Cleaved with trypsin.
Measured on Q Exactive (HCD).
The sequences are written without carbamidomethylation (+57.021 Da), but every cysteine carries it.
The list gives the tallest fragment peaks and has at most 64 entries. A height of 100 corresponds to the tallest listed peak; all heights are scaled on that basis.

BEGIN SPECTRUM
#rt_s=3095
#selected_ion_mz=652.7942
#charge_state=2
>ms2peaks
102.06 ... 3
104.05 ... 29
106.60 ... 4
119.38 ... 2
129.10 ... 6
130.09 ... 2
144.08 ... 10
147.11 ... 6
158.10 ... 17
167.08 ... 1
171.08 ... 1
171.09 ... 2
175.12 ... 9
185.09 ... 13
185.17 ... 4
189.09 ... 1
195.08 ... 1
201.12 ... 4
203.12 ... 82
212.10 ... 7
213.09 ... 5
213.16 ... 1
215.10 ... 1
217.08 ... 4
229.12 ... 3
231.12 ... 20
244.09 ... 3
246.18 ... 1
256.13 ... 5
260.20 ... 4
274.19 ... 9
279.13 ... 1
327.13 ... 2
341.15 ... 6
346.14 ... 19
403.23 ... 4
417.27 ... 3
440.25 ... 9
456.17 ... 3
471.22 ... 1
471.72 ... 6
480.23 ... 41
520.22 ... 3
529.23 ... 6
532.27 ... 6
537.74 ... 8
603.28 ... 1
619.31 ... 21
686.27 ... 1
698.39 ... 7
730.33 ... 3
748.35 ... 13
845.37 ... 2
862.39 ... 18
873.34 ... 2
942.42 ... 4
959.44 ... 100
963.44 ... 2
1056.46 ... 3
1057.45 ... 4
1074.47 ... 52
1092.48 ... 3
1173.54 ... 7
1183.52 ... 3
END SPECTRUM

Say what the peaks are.
175.12 = y1 | 274.19 = y2 | 403.23 = y3 | 532.27 = y4 | 619.31 = y5 | 748.35 = y6 | 862.39 = y7 | 959.44 = y8 | 480.23 = y8(2+) | 1074.47 = y9 | 537.74 = y9(2+) | 1173.54 = y10 | 231.12 = b2 | 346.14 = b3 | 730.33 = y6-H2O | 845.37 = y7-NH3 | 942.42 = y8-NH3 | 471.22 = y8-H2O(2+) | 471.72 = y8-NH3(2+) | 1056.46 = y9-H2O | 1057.45 = y9-NH3 | 529.23 = y9-NH3(2+) | 203.12 = a2 | 185.09 = DP-CO internal | 189.09 = ES-CO internal | 201.12 = EV-CO internal | 212.10 = PN internal | 213.09 = DP internal | 215.10 = VD internal | 217.08 = ES internal | 229.12 = EV internal | 244.09 = NE internal | 327.13 = DPN internal | 341.15 = PNE internal | 456.17 = DPNE internal | 686.27 = PNESEE internal | 102.06 = immonium E | 104.05 = immonium M

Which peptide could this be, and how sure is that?
MVDPNESEEVR (confident)

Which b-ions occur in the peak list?
b2 and b3.

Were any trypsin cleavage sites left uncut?
No.

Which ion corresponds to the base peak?
Identity of m/z 959.44: y8 - the last 8 residues (PNESEEVR), charge 1+.

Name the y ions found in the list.
y1, y2, y3, y4, y5, y6, y7, y8, y9 and y10.